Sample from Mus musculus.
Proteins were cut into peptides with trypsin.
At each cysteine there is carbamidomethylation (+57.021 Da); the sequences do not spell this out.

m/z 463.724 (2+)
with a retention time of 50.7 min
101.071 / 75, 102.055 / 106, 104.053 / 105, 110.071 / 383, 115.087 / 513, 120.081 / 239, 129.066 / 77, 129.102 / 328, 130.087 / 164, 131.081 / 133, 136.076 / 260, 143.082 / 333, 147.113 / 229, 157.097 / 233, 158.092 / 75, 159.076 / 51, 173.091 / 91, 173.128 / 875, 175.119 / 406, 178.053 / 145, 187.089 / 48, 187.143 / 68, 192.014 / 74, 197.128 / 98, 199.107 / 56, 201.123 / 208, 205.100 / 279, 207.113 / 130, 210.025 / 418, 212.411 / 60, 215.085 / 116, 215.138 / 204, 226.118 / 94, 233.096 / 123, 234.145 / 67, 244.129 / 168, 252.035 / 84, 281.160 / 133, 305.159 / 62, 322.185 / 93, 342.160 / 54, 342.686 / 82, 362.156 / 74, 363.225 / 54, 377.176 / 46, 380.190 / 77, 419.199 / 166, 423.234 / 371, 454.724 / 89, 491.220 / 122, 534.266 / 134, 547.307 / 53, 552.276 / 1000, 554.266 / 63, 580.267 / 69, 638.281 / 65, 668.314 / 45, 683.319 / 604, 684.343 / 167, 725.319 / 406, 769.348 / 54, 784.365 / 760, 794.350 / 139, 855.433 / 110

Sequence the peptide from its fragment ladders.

Precursor m/z = 463.724, charge = 2+, neutral mass = 925.433 Da.

y series | from C-terminus | start H2O + H+ (19.018):
y1 175.119: +156.101 = R
y2 322.185: +147.066 = F
y3 423.234: +101.049 = T
y4 552.276: +129.042 = E
y5 683.319: +131.043 = M
y6 784.365: +101.046 = T
Last y ion to whole peptide (MH+): 142.08 = tentatively A + A

b ladder from the N-terminus, baseline proton = 1.007:
b2 143.082: +142.075 = tentatively A + A
b3 244.129: +101.047 = T

Combined: <gap 142.075>TMETFR. These steps give only the mass of each gap.

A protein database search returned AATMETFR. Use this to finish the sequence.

142.075 = AA (calculated 142.074)
The peptide's calculated mass is 925.433 Da.

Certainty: 0.99
Identified fragments:
y4 552.276
y6 784.365
y5 683.319
a2 115.087
y1 175.119
y3 423.234
b2 143.082
TM-CO internal 205.100
imm F 120.081
b3 244.129
y7-H2O(2+) 419.199
y4-H2O 534.266
TM internal 233.096
TM-H2O internal 215.085
imm E 102.055
imm M 104.053
b3-H2O 226.118
y2 322.185
AT internal 173.091
precursor-H2O(2+) 454.724
y1-NH3 158.092
y2-NH3 305.159
y5(2+) 342.160